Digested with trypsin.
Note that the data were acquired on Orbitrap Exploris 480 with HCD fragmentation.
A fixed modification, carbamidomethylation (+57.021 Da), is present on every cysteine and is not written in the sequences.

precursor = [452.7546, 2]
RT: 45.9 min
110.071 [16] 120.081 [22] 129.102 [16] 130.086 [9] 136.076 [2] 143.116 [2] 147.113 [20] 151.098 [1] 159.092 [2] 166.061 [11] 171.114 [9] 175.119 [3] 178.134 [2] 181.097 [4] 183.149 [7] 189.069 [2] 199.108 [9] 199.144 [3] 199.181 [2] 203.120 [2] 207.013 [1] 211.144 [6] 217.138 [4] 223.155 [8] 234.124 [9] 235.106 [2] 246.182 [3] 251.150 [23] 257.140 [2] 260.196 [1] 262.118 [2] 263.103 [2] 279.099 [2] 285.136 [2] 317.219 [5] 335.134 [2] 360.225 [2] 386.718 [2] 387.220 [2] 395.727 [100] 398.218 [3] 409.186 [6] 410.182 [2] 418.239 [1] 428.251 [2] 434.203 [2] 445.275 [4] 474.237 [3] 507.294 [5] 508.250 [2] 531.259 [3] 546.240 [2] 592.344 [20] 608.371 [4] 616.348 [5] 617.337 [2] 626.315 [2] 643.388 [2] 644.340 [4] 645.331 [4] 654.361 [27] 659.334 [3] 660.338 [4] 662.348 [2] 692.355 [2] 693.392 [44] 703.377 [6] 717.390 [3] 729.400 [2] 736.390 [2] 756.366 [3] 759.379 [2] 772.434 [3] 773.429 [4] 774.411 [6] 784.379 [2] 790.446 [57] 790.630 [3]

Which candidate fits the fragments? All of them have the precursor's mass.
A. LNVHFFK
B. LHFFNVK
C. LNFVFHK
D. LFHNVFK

Answer: B
b and y ions that find a matching peak: 1 for A, 8 for B, 1 for C and 4 for D.

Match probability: 0.98
Peak labels: y5+ (654.36) | b2+ (251.15) | imm F (120.08) | y1+ (147.11) | y1-H2O+ (129.10) | imm H (110.07) | y1-NH3+ (130.09) | a2+ (223.16) | internal FFN (409.19) | y4+ (507.29) | b3+ (398.22) | y2+ (246.18) | b5+ (659.33) | y3+ (360.23)